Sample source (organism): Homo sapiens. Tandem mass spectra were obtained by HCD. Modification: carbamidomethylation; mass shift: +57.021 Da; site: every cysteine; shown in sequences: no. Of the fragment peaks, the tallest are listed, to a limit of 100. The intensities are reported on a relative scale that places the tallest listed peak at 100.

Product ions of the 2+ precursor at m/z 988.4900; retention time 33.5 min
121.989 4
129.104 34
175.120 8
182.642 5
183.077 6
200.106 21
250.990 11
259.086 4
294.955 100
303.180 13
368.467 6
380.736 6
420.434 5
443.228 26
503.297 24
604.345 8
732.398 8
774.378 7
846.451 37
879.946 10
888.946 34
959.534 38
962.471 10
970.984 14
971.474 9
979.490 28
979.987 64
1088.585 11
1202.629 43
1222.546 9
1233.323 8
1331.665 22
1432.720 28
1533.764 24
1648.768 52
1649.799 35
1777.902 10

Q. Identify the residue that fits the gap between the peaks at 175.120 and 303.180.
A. The interval measures 128.060 and matches glutamine (Q), residue mass 128.059.

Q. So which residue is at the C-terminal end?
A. Arginine, R.

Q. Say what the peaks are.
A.
y(1) +R	175.120
y(2) +Q	303.180
y(4) +SL	503.297
y(5) +T	604.345
y(7) +NQ	846.451
y(8) +L	959.534
y(9) +E	1088.585
y(10) +N	1202.629
y(11) +E	1331.665
y(12) +T	1432.720
y(13) +T	1533.764
y(15) 2+ +KD	888.946
b(2) +AQ	200.106
b(4) +KD	443.228
y(15)-H2O 2+	879.946
b(2)-NH3	183.077
p-H2O 2+	979.490
p-NH3 2+	979.987

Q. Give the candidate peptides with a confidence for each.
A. AQKDTTENELNQTSLQR
Match confidence: 90%